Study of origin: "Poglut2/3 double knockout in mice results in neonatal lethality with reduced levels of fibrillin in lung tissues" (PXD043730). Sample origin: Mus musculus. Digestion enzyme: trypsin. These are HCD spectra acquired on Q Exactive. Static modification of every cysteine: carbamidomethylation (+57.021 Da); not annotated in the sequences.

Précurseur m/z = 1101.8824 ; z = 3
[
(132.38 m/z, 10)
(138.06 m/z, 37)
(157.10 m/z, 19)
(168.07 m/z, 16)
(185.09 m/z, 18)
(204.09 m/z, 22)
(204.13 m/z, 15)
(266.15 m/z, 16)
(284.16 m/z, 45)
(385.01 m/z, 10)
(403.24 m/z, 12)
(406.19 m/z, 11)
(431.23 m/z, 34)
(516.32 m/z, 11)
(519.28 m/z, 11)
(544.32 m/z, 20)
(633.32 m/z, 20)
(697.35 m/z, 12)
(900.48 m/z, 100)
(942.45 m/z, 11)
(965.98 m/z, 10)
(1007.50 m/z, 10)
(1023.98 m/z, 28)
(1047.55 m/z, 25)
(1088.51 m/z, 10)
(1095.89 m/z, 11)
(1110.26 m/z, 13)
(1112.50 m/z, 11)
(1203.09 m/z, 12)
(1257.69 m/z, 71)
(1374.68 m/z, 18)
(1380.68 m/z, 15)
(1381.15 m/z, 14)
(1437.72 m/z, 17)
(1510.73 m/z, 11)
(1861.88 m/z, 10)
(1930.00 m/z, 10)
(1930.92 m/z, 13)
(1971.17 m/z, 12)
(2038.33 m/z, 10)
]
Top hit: SPVFLYEDHTGKPGPEEYPLFPGINLSDGK
Confidence in the match: 0.90
Modifications: none; Elemental formula: C153H223N35O47; Calculated monoisotopic mass: 3302.6136 Da; Error: +3.6 ppm; Bonds covered: 14 of 29; Source protein: Collagen alpha-1(V) chain (Col5a1, O88207); Residues: 135-164; Observed mass: 3302.625 Da
Fragment ions: 900.48 y9+ | 1257.69 y12+ | 284.16 b3+ | 431.23 b4+ | 1023.98 b18++ | 1047.55 y10+ | 544.32 b5+ | 633.32 y6+ | 157.10 a2+ | 1374.68 b12+ | 185.09 b2+ | 266.15 b3-H2O+ | 204.13 y2+ | 1380.68 y25++ | 403.24 a4+ | 406.19 y4+ | 1095.89 precursor-H2O+++ | 519.28 y5+ | 516.32 a5+ | 942.45 b17++ | 1510.73 y27++ | 1088.51 b9+ | 1007.50 y27+++